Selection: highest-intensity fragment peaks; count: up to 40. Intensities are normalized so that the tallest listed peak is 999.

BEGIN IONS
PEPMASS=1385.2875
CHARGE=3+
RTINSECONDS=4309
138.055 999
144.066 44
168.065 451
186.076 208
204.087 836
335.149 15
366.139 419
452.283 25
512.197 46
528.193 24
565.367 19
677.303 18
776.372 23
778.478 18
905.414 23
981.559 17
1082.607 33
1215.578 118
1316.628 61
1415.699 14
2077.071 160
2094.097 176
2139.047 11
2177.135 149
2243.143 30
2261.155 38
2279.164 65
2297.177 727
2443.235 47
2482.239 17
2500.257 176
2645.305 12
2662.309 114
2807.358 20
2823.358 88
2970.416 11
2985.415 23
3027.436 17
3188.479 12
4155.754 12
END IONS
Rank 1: [TMTpro]-FLNVTPNVEVNVEC[Carbamidomethyl]R carrying about 2060 Da of N-glycan of unsettled composition
Estimated probability: 0.90
Precursor neutral mass: 4152.841 Da
Peak identities: {"y2 +C[Carbamidomethyl]R": 335.15, "y5 +NVE": 677.30, "y6 +V": 776.37, "y7 +E": 905.41, "y10 +PNV": 1215.58, "y11 +T": 1316.63, "y12 +V": 1415.70, "b1 +[TMTpro]-F": 452.28, "b2 +L": 565.37, "b4 +NV": 778.48, "HexNAc fragment": 138.06, "HexNAc fragment": 144.07, "HexNAc-2H2O": 168.07, "HexNAc-H2O": 186.08, "HexNAc": 204.09, "HexHexNAc": 366.14, "HexHexNAcFuc": 512.20, "Hex2HexNAc": 528.19, "Y0": 2094.10, "Y1": 2297.18, "Y1+Fuc": 2443.24, "Y2": 2500.26, "Y3": 2662.31}

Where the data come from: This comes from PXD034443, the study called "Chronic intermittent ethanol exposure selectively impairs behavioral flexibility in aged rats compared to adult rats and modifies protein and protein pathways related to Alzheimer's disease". Sample from Rattus norvegicus. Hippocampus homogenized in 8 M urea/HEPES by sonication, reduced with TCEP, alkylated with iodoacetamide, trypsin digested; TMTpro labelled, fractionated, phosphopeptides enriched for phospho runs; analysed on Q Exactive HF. Recorded for this sample: material: hippocampus; time: aged (70 weeks old at start); tmt mix: ethanol gavage and water gavage rats; fraction: 1. Enzyme: trypsin. The measurements were made on Q Exactive HF.